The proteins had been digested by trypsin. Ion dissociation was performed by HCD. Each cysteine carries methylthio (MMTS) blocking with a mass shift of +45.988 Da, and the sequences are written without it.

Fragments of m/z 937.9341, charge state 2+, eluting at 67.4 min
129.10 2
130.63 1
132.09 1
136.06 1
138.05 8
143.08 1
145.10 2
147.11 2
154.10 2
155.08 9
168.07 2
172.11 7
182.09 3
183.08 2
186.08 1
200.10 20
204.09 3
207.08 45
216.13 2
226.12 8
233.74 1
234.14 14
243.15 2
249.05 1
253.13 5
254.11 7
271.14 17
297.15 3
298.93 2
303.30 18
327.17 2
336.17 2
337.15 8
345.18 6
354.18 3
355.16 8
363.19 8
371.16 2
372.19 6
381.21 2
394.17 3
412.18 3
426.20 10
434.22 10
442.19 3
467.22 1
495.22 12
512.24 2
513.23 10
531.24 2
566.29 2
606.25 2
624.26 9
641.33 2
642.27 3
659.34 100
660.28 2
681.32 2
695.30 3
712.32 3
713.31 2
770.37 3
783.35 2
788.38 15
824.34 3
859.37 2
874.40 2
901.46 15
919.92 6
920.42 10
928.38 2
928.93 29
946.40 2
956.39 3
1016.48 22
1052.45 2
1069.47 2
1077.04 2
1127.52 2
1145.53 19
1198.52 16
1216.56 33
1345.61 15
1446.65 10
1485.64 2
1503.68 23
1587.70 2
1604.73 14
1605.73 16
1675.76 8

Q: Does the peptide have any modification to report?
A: No.

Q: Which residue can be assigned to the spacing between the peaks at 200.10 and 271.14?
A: Here the gap is 71.04, a match for alanine (A) with its residue mass of 71.04.

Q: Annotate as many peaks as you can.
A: 147.11 y1 +K, 234.14 y2 +S, 363.19 y3 +E, 434.22 y4 +A, 659.34 y6 +PQ, 788.38 y7 +E, 901.46 y8 +L, 1016.48 y9 +D, 1145.53 y10 +E, 1216.56 y11 +A, 1345.61 y12 +E, 1446.65 y13 +T, 1503.68 y14 +G, 1604.73 y15 +T, 1675.76 y16 +A, 200.10 b2 +QA, 271.14 b3 +A, 372.19 b4 +T, 859.37 b9, 129.10 y1-H2O, 216.13 y2-H2O, 345.18 y3-H2O, 641.33 y6-H2O, 770.37 y7-H2O, 1127.52 y10-H2O, 1587.70 y15-NH3, 182.09 b2-H2O, 183.08 b2-NH3, 253.13 b3-H2O, 254.11 b3-NH3, 354.18 b4-H2O, 355.16 b4-NH3, 412.18 b5-NH3, 512.24 b6-H2O, 513.23 b6-NH3, 642.27 b7-NH3, 712.32 b8-H2O, 713.31 b8-NH3, 956.39 b10-H2O, 1069.47 b11-H2O, 1198.52 b12-H2O, 172.11 a2, 243.15 a3, 928.93 precursor-H2O^2, 143.08 AA internal, 226.12 PQ internal, 297.15 PQA internal, 426.20 EPQA internal, 1605.73 y15+i

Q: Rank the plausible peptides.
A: QAATGTEAEDLEPQAESK, confident

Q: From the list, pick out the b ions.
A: b2, b3, b4 and b9.

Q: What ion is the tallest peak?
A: Peak at m/z 659.34, assigned y6: the last 6 residues (PQAESK), charge 1+.

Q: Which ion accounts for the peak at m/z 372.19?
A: You are looking at b4 at m/z 372.19, which corresponds to the first 4 residues (QAAT), charge 1+.

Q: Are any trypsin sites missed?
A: None present.